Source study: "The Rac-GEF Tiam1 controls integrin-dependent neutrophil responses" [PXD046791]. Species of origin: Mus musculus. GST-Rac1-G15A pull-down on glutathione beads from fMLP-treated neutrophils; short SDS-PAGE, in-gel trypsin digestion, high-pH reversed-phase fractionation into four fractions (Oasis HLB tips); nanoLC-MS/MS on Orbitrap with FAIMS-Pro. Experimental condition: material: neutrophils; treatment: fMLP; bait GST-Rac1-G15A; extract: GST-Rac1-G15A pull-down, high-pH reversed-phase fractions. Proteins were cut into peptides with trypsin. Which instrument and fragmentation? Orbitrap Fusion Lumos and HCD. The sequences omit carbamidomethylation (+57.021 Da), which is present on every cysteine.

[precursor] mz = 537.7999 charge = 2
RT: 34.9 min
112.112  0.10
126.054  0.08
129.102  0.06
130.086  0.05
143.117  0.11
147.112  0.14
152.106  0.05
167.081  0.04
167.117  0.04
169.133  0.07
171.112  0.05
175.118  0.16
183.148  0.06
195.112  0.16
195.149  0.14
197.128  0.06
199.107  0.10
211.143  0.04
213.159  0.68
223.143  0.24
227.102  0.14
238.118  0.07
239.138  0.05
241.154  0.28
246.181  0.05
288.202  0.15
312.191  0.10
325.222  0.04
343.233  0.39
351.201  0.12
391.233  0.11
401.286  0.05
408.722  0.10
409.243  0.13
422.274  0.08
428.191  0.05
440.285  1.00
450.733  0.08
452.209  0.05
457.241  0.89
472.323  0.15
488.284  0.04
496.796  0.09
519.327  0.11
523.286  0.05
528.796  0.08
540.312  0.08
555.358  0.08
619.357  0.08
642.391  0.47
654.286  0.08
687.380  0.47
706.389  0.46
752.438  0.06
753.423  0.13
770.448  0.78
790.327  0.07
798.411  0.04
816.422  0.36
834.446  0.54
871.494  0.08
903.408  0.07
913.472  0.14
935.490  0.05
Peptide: [Delta:H(2)C(2)]-LTQSM[Oxidation]AIIR
Certainty: highly likely
Theoretical neutral mass: 1073.5903 Da
Precursor error: -4.7 ppm
Share of listed intensity explained: 43%
Cleavages seen: 8 of 8
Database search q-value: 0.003
Protein match: Glutathione S-transferase class-mu 26 kDa isozyme (P08515)
Protein positions: 65-73
Organism: Schistosoma japonicum
Neutral mass: 1073.585 Da
Residues the ladder does not order: none
Ions assigned: 175.118 -> y1 | 288.202 -> y2 | 401.286 -> y3 | 472.323 -> y4 | 619.357 -> y5 | 706.389 -> y6 | 834.446 -> y7 | 935.490 -> y8 | 241.154 -> b2 | 555.358 -> y5-CH4SO | 642.391 -> y6-CH4SO | 770.448 -> y7-CH4SO | 408.722 -> y7-H2O++ | 871.494 -> y8-CH4SO | 223.143 -> b2-H2O | 351.201 -> b3-H2O | 112.112 -> a1 | 213.159 -> a2 | 528.796 -> prec-H2O++